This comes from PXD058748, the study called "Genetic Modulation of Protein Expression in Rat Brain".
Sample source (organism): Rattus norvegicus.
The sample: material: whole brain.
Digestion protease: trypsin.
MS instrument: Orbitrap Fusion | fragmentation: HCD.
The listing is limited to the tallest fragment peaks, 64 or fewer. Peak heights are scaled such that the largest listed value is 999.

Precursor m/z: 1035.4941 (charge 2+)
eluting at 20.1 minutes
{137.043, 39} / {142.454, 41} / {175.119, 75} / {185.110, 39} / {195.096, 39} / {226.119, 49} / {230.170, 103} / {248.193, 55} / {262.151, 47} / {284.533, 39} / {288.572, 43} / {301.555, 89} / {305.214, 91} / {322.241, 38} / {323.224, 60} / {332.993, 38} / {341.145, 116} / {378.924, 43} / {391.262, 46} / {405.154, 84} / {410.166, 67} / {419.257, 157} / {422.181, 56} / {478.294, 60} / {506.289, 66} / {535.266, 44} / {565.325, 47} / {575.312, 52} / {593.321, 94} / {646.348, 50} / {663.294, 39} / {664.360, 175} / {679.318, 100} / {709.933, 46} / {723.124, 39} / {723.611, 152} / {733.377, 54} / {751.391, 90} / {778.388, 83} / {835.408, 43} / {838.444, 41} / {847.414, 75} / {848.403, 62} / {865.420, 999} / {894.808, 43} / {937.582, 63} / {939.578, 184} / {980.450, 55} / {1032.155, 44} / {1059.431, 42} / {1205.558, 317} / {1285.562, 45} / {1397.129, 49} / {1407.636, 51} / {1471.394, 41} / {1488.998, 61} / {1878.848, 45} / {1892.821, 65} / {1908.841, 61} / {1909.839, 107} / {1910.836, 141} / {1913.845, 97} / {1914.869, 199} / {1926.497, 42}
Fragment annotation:
ion	m/z
y1	175.12
int. PQ	226.12
y2	262.15
whole tag	305.21
int. PQD	341.15
a1	391.26
y3-NH3	405.15
b1	419.26
y3	422.18
a2	478.29
b2	506.29
y4	535.27
a3	565.33
b3-H2O	575.31
b3	593.32
b4-H2O	646.35
b4	664.36
y6	679.32
b5-H2O	733.38
b5	751.39
y7	778.39
b6-NH3	848.40
y9	980.45
b16-NH3	1878.85
Putative IDs:
1) [TMTpro]-NSSASNPQDSVGSLC[Carbamidomethyl]SR 98%
Mods: a TMTpro tag on the N-terminus and carbamidomethylation on C15
Formula: C75[13C]7H137N25[15N]2O33S
Calculated monoisotopic mass: 2068.9768 Da
Explained intensity: 32%
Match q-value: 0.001
Neutral mass: 2068.974 Da
Residues whose order the peaks leave open: N6-Q8, D9-S10, G12-S13